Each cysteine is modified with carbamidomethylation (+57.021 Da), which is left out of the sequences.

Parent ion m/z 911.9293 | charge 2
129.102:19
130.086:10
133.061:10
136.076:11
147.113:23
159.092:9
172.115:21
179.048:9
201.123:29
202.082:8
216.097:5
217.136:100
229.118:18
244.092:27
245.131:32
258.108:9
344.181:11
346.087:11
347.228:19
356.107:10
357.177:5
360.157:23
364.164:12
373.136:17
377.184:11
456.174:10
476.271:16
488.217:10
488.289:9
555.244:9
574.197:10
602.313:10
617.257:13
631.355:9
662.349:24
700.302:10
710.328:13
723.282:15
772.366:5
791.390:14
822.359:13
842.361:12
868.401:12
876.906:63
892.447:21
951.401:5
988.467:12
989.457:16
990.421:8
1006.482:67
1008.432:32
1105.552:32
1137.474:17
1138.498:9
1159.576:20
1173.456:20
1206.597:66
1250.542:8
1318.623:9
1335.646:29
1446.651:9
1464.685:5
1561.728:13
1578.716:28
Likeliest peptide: MIDQETVNTEWETVK - 99%
Elemental formula: C78H123N19O29S
Calculated monoisotopic mass: 1821.8455 Da
Precursor error: -0.8 ppm
Explained intensity: 61%
Backbone bonds with an ion: 12 of 14
Taxon: Homo sapiens
Interpreted peaks:
ion	m/z
y1 +K	147.113
y3 +TV	347.228
y4 +E	476.271
y5 +W	662.349
y6 +E	791.390
y7 +T	892.447
y8 +N	1006.482
y9 +V	1105.552
y10 +T	1206.597
y11 +E	1335.646
y13 +DQ	1578.716
b2 +MI	245.131
b3 +D	360.157
b4 +Q	488.217
b5 +E	617.257
y1-H2O	129.102
y1-NH3	130.086
y8-H2O	988.467
y8-NH3	989.457
y11-NH3	1318.623
b6-H2O	700.302
a2	217.136
internal TV	201.123
internal NT	216.097
internal ID	229.118
internal DQ	244.092
internal QE	258.108
internal IDQ	357.177
internal DQE	373.136
imm W	159.092

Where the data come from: The sample originates from Homo sapiens. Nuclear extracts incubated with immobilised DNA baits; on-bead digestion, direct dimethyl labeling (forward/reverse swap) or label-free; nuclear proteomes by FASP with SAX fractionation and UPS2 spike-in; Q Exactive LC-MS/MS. Conditions of this sample: strain: K562; treatment: none (nuclear proteome); extract: nuclear extract, FASP digest; method: label-free, SAX fractionation; fraction: SAX pH 3. The method of fragmentation was HCD.